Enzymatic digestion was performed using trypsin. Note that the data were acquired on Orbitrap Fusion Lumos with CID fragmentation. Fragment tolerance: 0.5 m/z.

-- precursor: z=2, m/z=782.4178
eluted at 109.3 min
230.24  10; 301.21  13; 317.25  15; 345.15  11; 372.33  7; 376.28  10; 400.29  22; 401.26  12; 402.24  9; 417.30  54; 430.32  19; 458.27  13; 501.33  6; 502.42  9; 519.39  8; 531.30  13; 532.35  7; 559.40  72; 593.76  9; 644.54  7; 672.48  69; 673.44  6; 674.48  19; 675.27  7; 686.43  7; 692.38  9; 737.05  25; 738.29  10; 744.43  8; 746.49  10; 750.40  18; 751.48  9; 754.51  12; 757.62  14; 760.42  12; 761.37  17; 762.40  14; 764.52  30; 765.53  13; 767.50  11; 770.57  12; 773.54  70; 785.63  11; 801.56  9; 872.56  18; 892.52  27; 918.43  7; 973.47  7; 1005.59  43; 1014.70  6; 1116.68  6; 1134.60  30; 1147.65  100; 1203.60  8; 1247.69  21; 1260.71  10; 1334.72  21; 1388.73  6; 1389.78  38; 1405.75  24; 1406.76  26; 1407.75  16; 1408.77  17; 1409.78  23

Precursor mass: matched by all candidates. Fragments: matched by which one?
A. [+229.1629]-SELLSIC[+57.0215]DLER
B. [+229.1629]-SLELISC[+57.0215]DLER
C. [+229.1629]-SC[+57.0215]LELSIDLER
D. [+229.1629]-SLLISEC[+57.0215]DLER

Answer: B

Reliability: 0.99
Fragment annotation: 317.25 b(1), 400.29 y(3)-NH3, 417.30 y(3), 430.32 b(2), 531.30 a(3), 532.35 y(4), 559.40 b(3), 644.54 a(4), 672.48 b(4), 673.44 b(4)+i, 692.38 y(5), 761.37 y(6)-H2O, 767.50 b(5)-H2O, 773.54 prec-H2O(2+), 785.63 b(5), 872.56 b(6), 892.52 y(7), 1005.59 y(8), 1014.70 b(7)-H2O, 1116.68 y(9)-H2O, 1134.60 y(9), 1147.65 b(8), 1247.69 y(10), 1260.71 b(9), 1389.78 b(10)